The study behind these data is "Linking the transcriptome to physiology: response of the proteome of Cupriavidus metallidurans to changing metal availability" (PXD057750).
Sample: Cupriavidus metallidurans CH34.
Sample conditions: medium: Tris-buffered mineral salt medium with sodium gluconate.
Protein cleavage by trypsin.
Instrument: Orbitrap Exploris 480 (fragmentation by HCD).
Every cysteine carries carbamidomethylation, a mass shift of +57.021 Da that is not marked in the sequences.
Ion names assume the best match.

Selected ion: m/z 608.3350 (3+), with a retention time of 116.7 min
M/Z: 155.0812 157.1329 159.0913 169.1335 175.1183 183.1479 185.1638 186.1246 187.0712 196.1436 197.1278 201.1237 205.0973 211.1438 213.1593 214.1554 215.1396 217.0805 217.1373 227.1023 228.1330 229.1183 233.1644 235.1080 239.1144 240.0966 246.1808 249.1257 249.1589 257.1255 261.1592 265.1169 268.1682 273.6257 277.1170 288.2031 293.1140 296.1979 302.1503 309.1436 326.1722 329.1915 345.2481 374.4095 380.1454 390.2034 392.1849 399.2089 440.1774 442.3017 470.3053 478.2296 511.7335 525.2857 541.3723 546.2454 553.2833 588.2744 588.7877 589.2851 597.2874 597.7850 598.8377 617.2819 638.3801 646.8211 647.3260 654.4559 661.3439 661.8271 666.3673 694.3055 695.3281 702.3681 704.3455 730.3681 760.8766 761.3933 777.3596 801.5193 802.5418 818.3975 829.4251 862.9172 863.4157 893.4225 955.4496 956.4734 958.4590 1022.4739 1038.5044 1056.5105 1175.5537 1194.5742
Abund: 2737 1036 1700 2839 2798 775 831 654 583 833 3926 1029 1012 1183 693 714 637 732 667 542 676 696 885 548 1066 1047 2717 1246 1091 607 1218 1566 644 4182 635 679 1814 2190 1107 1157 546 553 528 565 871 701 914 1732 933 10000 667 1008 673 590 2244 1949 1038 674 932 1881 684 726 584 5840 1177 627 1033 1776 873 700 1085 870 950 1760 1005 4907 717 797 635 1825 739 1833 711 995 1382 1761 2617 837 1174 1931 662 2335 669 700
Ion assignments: y2 +VK 246.1808 | y3 +V 345.2481 | y4 +P 442.3017 | y5 +V 541.3723 | y6 +L 654.4559 | y7 +F 801.5193 | b3 +RQN 399.2089 | b4 +M(ox) 546.2454 | b4^2 273.6257 | b5 +A 617.2819 | b5^2 309.1436 | b6 +L 730.3681 | b7 +Y 893.4225 | b8 +E 1022.4739 | b8^2 511.7335 | y13-NH3^2 761.3933 | b4-NH3^2 265.1169 | b5-CH4SO 553.2833 | b6-CH4SO 666.3673 | b7-CH4SO 829.4251 | a5 589.2851 | a6 702.3681 | int. VPV 296.1979 | int. EFL 390.2034 | int. YEF 440.1774
Best candidate: RQNM(ox)ALYEFLVPVVK (prob. 0.99)
Modifications: oxidation on M4
Chemical formula: C84H135N21O22S
Theoretical neutral mass: 1821.9811 Da
Explained intensity: 44%
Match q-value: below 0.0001
Measured neutral mass: 1821.983 Da
Residues the ladder does not order: R1-N3, V14-K15